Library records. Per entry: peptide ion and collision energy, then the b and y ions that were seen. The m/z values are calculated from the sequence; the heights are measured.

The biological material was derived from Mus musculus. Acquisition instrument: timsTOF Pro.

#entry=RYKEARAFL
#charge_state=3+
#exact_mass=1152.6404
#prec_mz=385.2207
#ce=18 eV
#Ion m/z,intensity,assignment
320.172,0.30,b2
402.727,0.36,b6^2
417.745,0.14,y7^2
438.246,0.48,b7^2
448.267,0.56,b3
506.309,0.30,y4
511.780,1.00,b8^2
577.309,0.17,b4
577.346,0.42,y5
706.388,0.19,y6
875.485,0.13,b7

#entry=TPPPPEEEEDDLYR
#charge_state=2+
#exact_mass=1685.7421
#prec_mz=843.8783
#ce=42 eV
#Ion m/z,intensity,assignment
296.160,0.95,b3
393.213,0.68,b4
451.266,1.00,y3
566.293,0.69,y4
619.309,0.40,b6
681.320,0.92,y5
810.363,0.81,y6
939.405,0.71,y7
1068.448,0.38,y8

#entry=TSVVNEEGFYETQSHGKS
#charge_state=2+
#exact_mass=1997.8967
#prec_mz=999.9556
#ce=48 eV
#Ion m/z,intensity,assignment
428.225,1.00,y4
501.267,0.52,b5
630.309,0.48,b6
643.316,0.76,y6
816.373,0.44,b8
873.406,0.52,y8
1036.469,0.51,y9

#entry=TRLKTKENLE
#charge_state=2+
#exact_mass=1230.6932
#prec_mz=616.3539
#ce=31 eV
#Ion m/z,intensity,assignment
499.335,0.54,b4
600.383,0.57,b5
728.478,0.57,b6
733.373,0.30,y6
861.468,1.00,y7

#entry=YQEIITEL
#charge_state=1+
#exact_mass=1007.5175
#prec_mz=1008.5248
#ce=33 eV
#Ion m/z,intensity,assignment
362.192,1.00,y3
421.172,0.53,b3
475.276,0.48,y4
534.256,0.51,b4
588.360,0.72,y5
647.340,0.96,b5
748.388,0.22,b6
877.430,0.78,b7

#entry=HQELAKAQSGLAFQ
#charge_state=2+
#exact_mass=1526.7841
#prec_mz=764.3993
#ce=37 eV
#Ion m/z,intensity,assignment
395.167,1.00,b3
508.251,0.34,b4
535.287,0.57,y5
579.289,0.99,b5
622.320,0.41,y6
707.383,0.13,b6
750.378,0.27,y7
778.421,0.90,b7
821.415,0.70,y8
906.479,0.59,b8
949.510,0.53,y9

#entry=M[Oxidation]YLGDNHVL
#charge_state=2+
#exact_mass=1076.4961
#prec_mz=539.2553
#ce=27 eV
#Ion m/z,intensity,assignment
311.106,0.39,b2
368.229,0.56,y3
424.190,0.58,b3
482.272,0.58,y4
654.321,1.00,y6
710.281,0.40,b6
767.405,0.83,y7
847.340,0.50,b7
930.468,0.44,y8

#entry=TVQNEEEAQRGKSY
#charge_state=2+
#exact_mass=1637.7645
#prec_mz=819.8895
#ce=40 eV
#Ion m/z,intensity,assignment
329.182,0.91,b3
443.225,1.00,b4
454.230,0.92,y4
572.267,0.91,b5
610.331,0.85,y5
701.310,0.91,b6
738.389,0.75,y6
809.426,0.92,y7
830.353,0.47,b7
938.469,0.19,y8
1067.512,0.79,y9

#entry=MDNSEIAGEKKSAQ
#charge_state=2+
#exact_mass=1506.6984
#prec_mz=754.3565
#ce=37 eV
#Ion m/z,intensity,assignment
361.118,1.00,b3
433.241,0.69,y4
561.336,0.52,y5
577.192,0.59,b5
690.276,0.58,b6
690.378,0.53,y6
747.400,0.27,y7
761.313,0.34,b7
818.335,0.21,b8
818.437,0.21,y8
931.521,0.44,y9
947.378,0.61,b9
1060.563,0.62,y10